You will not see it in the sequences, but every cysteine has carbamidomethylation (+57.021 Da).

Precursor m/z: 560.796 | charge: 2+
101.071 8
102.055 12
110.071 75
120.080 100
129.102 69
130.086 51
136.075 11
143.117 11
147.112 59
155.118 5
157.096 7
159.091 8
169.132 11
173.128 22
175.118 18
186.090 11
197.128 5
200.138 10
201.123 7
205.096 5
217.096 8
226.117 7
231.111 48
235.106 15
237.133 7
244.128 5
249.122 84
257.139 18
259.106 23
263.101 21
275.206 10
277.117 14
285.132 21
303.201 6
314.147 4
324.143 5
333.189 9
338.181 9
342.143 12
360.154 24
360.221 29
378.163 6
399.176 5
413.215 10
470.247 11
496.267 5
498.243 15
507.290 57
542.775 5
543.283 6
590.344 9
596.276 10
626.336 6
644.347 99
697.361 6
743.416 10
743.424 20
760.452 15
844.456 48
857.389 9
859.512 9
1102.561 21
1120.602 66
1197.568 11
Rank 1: EFTVHFGGVK
How sure: 90%
Modified residues: none | Formula: C53H77N13O14 | Monoisotopic mass: 1119.5713 Da | Share of listed intensity explained: 66% | Cleavages seen: 8 of 9 | Protein: Fatty acid synthase subunit beta (DASC09_062620, A0AAV5QXV4) | Position in protein: 1734-1743 | Order taken from the database: G8-V9
Annotation: 120.08 is immonium F; 644.35 is y6; 249.12 is a2; 110.07 is immonium H; 129.10 is y1-H2O; 147.11 is y1; 507.29 is y5; 130.09 is y1-NH3; 844.46 is y8; 360.22 is y4; 360.15 is b3-H2O; 259.11 is b2-H2O; 173.13 is int. TV-CO; 285.13 is int. HF; 257.14 is int. HF-CO; 277.12 is b2; 102.06 is a1; 743.42 is y7; 596.28 is b5-H2O; 857.39 is b8-H2O; 338.18 is int. TVH; 157.10 is int. GV; 237.13 is int. VH; 201.12 is int. TV; 378.16 is b3; 303.20 is y3; 399.18 is int. HFGG; 496.27 is y9^2; 205.10 is int. FG

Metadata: The sample under study is from Saccharomycopsis capsularis. Experimental condition: strain: CBS5638; material: cells; time: 3 days (vegetative growth); medium: YPD agar. Proteins were proteolysed with trypsin. MS instrument: Q Exactive. The peak lists were processed by MaxQuant, which moves fragments of known charge to their 1+ m/z.